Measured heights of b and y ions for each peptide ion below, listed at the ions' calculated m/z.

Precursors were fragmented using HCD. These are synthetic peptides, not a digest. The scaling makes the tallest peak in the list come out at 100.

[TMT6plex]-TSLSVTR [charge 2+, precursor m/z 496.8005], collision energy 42
175.119 99 y1
276.167 11 y2
331.218 18 b1
375.235 5 y3
418.250 31 b2
462.267 11 y4
531.334 39 b3
575.351 8 y5
618.366 100 b4
662.383 16 y6
717.434 21 b5

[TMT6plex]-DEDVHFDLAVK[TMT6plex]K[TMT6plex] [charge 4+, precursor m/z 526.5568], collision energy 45
345.197 9 b1
367.270 2 y2^2
376.276 11 y1
413.201 4 b5^2
416.805 4 y3^2
452.323 8 y4^2
474.240 10 b2
508.865 11 y5^2
544.248 5 b7^2
566.379 8 y6^2
589.267 100 b3
639.913 8 y7^2
688.335 23 b4
733.534 2 y2
825.394 1 b5
832.602 1 y3

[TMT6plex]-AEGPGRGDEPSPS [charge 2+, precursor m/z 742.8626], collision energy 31
203.103 38 y2
290.135 4 y3
301.207 11 b1
387.187 10 y4
399.227 5 b6^2
427.738 1 b7^2
430.250 20 b2
485.251 70 b8^2
487.271 7 b3
516.230 6 y5
549.773 100 b9^2
598.299 8 b10^2
641.346 1 b5
641.815 37 b11^2
690.341 7 b12^2
797.447 3 b6
969.495 16 b8
998.454 7 y10
1055.475 23 y11
1098.538 11 b9
1184.518 10 y12
1282.623 9 b11

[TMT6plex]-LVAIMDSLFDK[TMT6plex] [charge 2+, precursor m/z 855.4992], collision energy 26
343.254 53 b1
376.276 100 y1
442.323 53 b2
491.303 16 y2
513.360 41 b3
626.444 47 b4
638.371 21 y3
684.376 1 y10^2
751.455 8 y4
757.484 19 b5
838.487 62 y5
872.511 54 b6
953.514 20 y6
959.543 9 b7
1072.627 9 b8
1084.555 33 y7
1197.639 16 y8
1219.696 6 b9
1268.676 26 y9
1334.723 35 b10
1367.744 20 y10

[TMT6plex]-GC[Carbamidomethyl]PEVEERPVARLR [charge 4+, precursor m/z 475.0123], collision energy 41
175.119 21 y1
287.192 17 b1
288.203 7 y2
289.859 5 y7^3
332.874 15 y8^3
356.235 14 y6^2
408.911 8 y10^3
434.285 3 y7^2
447.222 100 b2
484.276 4 y12^3
498.807 6 y8^2
515.341 1 y4
537.282 1 b12^3
537.619 1 y13^3
544.275 2 b3
563.328 6 y9^2
612.862 7 y10^2
673.318 21 b4
677.383 6 y11^2
711.462 8 y6
725.910 10 y12^2
772.386 2 b5
901.429 2 b6